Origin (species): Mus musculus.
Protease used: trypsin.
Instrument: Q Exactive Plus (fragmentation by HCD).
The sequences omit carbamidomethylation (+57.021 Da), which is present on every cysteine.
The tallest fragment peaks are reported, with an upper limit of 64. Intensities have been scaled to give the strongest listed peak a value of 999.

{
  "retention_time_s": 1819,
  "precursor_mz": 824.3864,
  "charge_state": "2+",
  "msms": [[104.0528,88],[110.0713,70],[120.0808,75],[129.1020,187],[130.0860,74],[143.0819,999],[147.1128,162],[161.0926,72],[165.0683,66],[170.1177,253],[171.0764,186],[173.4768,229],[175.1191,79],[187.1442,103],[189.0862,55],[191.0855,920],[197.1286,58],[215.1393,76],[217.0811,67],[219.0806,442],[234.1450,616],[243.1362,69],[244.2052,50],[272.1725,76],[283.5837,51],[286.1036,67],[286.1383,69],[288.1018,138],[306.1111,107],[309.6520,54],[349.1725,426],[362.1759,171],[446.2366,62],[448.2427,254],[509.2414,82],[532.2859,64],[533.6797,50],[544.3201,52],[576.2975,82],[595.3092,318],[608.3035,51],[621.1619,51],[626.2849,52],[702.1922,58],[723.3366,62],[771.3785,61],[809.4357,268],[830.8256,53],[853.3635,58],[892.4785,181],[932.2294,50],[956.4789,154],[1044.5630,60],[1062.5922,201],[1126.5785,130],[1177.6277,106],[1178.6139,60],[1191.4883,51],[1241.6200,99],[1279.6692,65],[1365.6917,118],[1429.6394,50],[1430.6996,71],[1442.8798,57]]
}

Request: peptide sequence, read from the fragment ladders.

Precursor at m/z 824.3864 and 2+, hence neutral mass 1646.758 Da.

We read the y series from the C-terminus, starting from water plus a proton (19.018):
y1 147.1128: +128.0950 = K
y2 234.1450: +87.0322 = S
y3 349.1725: +115.0275 = D
y4 448.2427: +99.0702 = V
y5 595.3092: +147.0665 = F
y? 809.4357: +214.1265 = a gap that could be L/I + T
y? 956.4789: +147.0432 = M(+15.99)
y? 1126.5785: +170.0996 = a gap that could be A + V, or G + L/I
y? 1241.6200: +115.0415 = D
Intact peptide (MH+) less the final y ion: 406.15 = a gap that this step does not resolve

Beginning at a proton (1.007), read the b ions from the N-terminus:
b2 219.0806: +218.0733 = a gap that could be A + M(+15.99), or M + S
b3 306.1111: +87.0305 = S

Joining the ladders at b 306.1111 and y 1241.6200: 101.04 = T

So far the sequence reads [218.0733 Da]STD[170.0996 Da]M[+15.9949][214.1265 Da]FVDSK, with masses in place of the unread parts.

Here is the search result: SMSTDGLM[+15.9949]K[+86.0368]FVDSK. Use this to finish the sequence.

- SM: calculated 218.073, observed 218.0733
- GL: calculated 170.106, observed 170.0996
- K[+86.0368]: calculated 214.132, observed 214.1265
Whole peptide: calculated 1646.753 Da, measured 1646.758.

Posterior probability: 90%
Identified fragments:
a2 191.0855
y2 234.1450
b2 219.0806
y3 349.1725
y5 595.3092
y6 809.4357
y4 448.2427
y1-H2O 129.1020
int(ST-H2O) 171.0764
y7-CH4SO 892.4785
int(M[+15.9949]K[+86.0368]) 362.1759
y1 147.1128
y7 956.4789
b3-H2O 288.1018
y9 1126.5785
y12-CH4SO 1365.6917
b3 306.1111
y10 1241.6200
Imm-M 104.0528
int(M[+15.9949]K[+86.0368]F) 509.2414
Imm-F 120.0808
y1-NH3 130.0860
int(ST-CO) 161.0926
int(DGL) 286.1383
int(TD) 217.0811
int(ST) 189.0862